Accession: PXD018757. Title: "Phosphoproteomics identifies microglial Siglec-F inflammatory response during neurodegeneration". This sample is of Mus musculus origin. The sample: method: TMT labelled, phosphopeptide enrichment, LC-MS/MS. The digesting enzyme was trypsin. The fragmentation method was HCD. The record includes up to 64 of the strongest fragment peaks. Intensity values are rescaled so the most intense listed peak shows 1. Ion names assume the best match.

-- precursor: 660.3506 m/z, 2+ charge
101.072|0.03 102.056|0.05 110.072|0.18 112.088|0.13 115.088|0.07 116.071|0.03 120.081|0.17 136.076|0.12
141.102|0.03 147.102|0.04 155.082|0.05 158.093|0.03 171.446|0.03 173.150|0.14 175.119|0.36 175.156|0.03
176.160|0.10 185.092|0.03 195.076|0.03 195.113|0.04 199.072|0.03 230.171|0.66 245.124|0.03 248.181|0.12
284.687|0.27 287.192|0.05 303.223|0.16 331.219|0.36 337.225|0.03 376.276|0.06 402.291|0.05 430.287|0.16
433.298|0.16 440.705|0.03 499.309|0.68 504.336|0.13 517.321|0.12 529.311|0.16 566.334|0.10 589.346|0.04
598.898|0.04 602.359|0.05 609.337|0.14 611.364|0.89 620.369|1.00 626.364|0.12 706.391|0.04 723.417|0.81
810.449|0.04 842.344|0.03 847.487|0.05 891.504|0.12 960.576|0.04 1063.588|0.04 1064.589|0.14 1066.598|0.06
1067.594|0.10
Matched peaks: y(1) +R 175.12 | y(5) 529.31 | y(6) +P 626.36 | y(7) +P 723.42 | b(1) +(tmt)-T 331.22 | b(2) +V 430.29 | y(1)-NH3 158.09 | y(2)-NH3 245.12 | y(6)-NH3 609.34 | y(7)-NH3 706.39 | y(9)-H3PO4 891.50 | b(3)-H3PO4 499.31 | b(7)-H3PO4 847.49 | b(8)-H3PO4 960.58 | a(1) 303.22 | a(2) 402.29 | prec-H3PO4^2 611.36 | int(PG) 155.08 | int(PP) 195.11 | immonium R-NH3 112.09 | whole tag 230.17
Top candidate: (tmt)-TVS(ph)PPPGISR
Confidence: almost certain, 99%
Elemental formula: C52[13C]4H96N14[15N]O19P
Error: +1.3 ppm
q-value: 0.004
Taxon: Mus musculus
Observed mass: 1318.687 Da
Stretches of unproven order: P6-S9